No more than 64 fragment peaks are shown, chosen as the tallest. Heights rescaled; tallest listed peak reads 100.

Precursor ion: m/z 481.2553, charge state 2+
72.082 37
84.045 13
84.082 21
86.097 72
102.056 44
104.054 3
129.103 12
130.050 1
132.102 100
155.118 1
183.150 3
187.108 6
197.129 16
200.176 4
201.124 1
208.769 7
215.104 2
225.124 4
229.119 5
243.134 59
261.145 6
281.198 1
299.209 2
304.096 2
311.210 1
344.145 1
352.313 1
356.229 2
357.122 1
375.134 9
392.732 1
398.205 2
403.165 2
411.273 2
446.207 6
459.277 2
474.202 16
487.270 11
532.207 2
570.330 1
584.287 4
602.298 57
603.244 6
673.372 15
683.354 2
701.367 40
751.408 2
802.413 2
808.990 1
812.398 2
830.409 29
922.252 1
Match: KVAGMDVEL
Chance of being right: 99%
Mods: none | Elemental formula: C41H72N10O14S | Error: +1.1 ppm | Bond coverage: 6 of 8 | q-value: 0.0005 | From protein: 14-3-3 protein epsilon (YWHAE, P62258) | Position in protein: 29-37 | Species: Homo sapiens | Neutral mass: 960.496 Da
Fragment annotation:
- V immonium, 72.082
- E-18 immonium, 84.045
- K-17 immonium, 84.082
- L/I immonium, 86.097
- E immonium, 102.056
- M immonium, 104.054
- y1, 132.102
- int(DV-28), 187.108
- a2, 200.176
- int(VE-28), 201.124
- int(DV), 215.104
- int(VE), 229.119
- y2-18, 243.134
- y2, 261.145
- b3-18, 281.198
- b3, 299.209
- int(GMD), 304.096
- int(DVE), 344.145
- b4, 356.229
- int(AGMD), 375.134
- int(GMDV), 403.165
- a5, 459.277
- b5, 487.270
- b6-18, 584.287
- b6, 602.298
- a7, 673.372
- b7-18, 683.354
- b7, 701.367
- a8, 802.413
- b8-18, 812.398
- b8, 830.409

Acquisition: Sample from Homo sapiens. Protease treatment was omitted before the peptides were measured. The instrument in this experiment was Q Exactive HF.